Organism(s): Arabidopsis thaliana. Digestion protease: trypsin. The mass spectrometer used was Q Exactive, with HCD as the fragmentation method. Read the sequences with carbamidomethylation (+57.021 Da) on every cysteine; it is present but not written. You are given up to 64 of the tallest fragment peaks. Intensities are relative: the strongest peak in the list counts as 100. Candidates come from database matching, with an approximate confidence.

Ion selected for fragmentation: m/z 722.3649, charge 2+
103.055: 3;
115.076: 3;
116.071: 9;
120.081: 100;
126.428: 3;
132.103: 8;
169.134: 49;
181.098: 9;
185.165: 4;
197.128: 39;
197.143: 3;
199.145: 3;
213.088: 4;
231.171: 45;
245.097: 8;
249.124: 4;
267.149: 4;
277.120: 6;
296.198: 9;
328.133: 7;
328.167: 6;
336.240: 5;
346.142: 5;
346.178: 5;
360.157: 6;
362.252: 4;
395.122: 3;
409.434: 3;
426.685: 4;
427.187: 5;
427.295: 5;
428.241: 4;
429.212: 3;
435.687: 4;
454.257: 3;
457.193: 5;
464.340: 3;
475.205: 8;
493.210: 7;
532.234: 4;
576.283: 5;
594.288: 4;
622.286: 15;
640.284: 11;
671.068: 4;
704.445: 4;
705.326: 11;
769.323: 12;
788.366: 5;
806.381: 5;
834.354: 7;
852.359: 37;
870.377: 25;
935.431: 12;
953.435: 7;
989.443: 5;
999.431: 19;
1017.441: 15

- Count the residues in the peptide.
  It contains 12 residues.

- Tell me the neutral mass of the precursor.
  1442.715 Da; that is (m/z − 1.00728) times 2.

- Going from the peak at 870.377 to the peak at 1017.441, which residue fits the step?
  Gap of 147.064 observed, consistent with residue mass 147.068 for phenylalanine (F).

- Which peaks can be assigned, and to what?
  - 132.10: y1 +L
- 231.17: y2 +V
- 427.30: y4 +PV
- 245.10: b2 +M(ox)P
- 346.14: b3 +T
- 493.21: b4 +F
- 640.28: b5 +F
- 769.32: b6 +E
- 870.38: b7 +T
- 1017.44: b8 +F
- 181.10: b2-CH4SO
- 328.13: b3-H2O
- 429.21: b4-CH4SO
- 475.21: b4-H2O
- 576.28: b5-CH4SO
- 705.33: b6-CH4SO
- 852.36: b7-H2O
- 999.43: b8-H2O
- 989.44: a8
- 169.13: int(PV-CO)
- 197.13: int(PV)
- 199.15: int(VV)
- 249.12: int(TF)
- 277.12: int(FE)
- 296.20: int(PVV)
- 328.17: int(PTF-H2O)
- 346.18: int(PTF)
- 622.29: int(PTFFE)
- 120.08: Imm-F

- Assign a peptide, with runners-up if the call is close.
  1. M(ox)PTFFETFPVVL, 0.95

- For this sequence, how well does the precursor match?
  Theoretical m/z = 722.3651, thus error = -0.2 ppm.